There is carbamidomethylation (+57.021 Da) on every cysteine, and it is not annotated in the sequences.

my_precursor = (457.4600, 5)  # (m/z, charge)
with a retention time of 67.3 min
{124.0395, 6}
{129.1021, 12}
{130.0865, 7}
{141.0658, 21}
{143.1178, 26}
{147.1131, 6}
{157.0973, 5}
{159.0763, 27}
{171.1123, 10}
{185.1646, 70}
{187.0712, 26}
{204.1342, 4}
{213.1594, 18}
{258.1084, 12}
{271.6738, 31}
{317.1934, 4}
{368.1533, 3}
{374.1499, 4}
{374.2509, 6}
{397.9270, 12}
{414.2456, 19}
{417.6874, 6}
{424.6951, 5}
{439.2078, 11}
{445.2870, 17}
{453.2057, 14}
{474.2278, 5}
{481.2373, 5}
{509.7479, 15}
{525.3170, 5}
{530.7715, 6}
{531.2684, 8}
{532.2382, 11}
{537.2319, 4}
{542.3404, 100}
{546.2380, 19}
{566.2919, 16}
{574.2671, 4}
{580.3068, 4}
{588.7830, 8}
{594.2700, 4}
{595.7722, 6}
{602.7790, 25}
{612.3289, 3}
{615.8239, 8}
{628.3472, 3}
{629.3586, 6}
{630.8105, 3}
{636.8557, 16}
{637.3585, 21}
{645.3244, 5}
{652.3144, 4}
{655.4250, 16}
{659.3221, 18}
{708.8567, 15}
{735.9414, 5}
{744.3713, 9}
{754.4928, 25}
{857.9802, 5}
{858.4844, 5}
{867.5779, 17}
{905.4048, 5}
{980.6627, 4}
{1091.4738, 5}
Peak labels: 147.1131 (y(1)), 374.2509 (y(3)), 445.2870 (y(4)), 542.3404 (y(5)), 271.6738 (y(5)²⁺), 655.4250 (y(6)), 754.4928 (y(7)), 867.5779 (y(8)), 980.6627 (y(9)), 857.9802 (y(15)²⁺), 213.1594 (b(2)), 652.3144 (b(12)²⁺), 708.8567 (b(13)²⁺), 129.1021 (y(1)-H2O), 130.0865 (y(1)-NH3), 525.3170 (y(5)-NH3), 185.1646 (a(2)), 143.1178 (internal AV-CO), 157.0973 (internal VG), 159.0763 (internal GE-CO), 171.1123 (internal AV), 187.0712 (internal GE), 258.1084 (internal GEA), 858.4844 (y(15)²⁺ 13C)
Best candidate: LVGEAVNMHNTHIIVIPAARK
Confidence: 99%
Modifications: none
Elemental formula: C101H171N31O27S
Explained intensity: 57%
Bonds covered: 10 of 20
Observed mass: 2282.264 Da
Residues whose order the peaks leave open: L1-V2, G3-V6, N7-H12, A19-R20

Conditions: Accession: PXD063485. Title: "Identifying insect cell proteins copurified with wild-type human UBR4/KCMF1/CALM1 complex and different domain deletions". Organism(s): Trichoplusia ni. Experimental condition: strain: High Five cells; material: purified recombinant human UBR4/KCMF1/CALM1 complex with copurified insect proteins; extract: HisTrap affinity and size-exclusion purification. Proteolysis was carried out with trypsin. Instrument and fragmentation method: Orbitrap Exploris 480, HCD.